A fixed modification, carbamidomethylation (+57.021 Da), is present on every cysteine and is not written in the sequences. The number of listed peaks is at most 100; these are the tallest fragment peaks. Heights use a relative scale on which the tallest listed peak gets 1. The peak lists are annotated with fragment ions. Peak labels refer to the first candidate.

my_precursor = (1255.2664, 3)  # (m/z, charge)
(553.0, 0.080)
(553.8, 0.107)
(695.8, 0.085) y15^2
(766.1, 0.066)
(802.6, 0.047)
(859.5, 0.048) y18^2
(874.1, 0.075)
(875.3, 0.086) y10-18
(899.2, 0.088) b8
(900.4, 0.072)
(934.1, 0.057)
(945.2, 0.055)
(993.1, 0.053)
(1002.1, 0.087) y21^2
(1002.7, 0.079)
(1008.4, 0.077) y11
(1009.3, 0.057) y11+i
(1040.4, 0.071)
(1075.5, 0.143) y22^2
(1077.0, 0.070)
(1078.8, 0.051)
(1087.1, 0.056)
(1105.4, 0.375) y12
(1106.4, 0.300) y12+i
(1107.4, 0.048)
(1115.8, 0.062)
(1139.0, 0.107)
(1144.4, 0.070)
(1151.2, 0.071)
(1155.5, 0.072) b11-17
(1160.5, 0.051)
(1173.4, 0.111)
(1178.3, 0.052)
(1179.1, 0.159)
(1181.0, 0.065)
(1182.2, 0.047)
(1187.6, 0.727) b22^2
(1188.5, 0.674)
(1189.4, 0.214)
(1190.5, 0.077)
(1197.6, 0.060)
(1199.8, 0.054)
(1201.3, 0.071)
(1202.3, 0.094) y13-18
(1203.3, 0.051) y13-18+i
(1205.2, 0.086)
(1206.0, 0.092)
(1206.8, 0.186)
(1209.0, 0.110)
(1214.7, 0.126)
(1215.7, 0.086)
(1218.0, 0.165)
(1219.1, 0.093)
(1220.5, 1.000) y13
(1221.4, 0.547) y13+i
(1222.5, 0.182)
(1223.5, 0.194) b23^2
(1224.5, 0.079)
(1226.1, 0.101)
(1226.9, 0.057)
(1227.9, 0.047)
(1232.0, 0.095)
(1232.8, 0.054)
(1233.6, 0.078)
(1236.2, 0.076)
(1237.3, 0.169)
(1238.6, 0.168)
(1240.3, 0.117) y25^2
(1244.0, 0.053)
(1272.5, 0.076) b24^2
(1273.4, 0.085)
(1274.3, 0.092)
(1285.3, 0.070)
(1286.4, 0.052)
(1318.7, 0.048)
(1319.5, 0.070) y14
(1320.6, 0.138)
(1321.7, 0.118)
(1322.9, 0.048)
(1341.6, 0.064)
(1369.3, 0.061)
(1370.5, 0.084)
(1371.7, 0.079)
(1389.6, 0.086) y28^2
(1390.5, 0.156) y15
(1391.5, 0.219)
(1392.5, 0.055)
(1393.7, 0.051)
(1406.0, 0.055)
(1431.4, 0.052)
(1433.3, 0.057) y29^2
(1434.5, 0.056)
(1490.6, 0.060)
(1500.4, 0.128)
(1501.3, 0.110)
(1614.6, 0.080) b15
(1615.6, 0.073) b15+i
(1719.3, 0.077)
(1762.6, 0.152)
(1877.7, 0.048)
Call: NYPDPQALSDALTDLFDGLNNVAVDPN[Deamidated]GGGFAAGQTK
Chance of being right: 75%
Other contenders: something else, probability 25%

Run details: The peptides come from proteins digested with trypsin. Precursor fragmentation: CID. Fragment tolerance: 0.5 m/z.